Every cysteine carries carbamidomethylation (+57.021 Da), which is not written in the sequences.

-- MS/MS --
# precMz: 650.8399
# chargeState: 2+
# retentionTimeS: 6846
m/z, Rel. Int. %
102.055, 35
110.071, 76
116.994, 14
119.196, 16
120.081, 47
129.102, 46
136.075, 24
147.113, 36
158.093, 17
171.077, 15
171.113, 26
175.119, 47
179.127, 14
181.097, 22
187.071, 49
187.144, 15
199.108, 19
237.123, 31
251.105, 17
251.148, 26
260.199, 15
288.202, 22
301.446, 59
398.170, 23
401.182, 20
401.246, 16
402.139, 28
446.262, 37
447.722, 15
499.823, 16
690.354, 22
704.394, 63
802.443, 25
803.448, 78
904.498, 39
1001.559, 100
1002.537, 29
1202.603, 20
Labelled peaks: [(175.119, "y1"), (288.202, "y2"), (704.394, "y6"), (904.498, "y8"), (1001.559, "y9"), (171.077, "b2"), (158.093, "y1-NH3"), (102.055, "imm(E)")]
Putative peptide: (ac)-AGEPTVSLSELR
Reliability: 99%
Molecular formula: C55H93N15O21
Calculated monoisotopic mass: 1299.6670 Da
Mass error: -1.4 ppm
Matched intensity: 28%
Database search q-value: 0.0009
Stretches of unproven order: A1-G2, T5-V6, S7-E10

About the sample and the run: The sample originates from Sus scrofa domesticus. The protease used was trypsin. Precursors were fragmented using HCD; instrument: Q Exactive HF.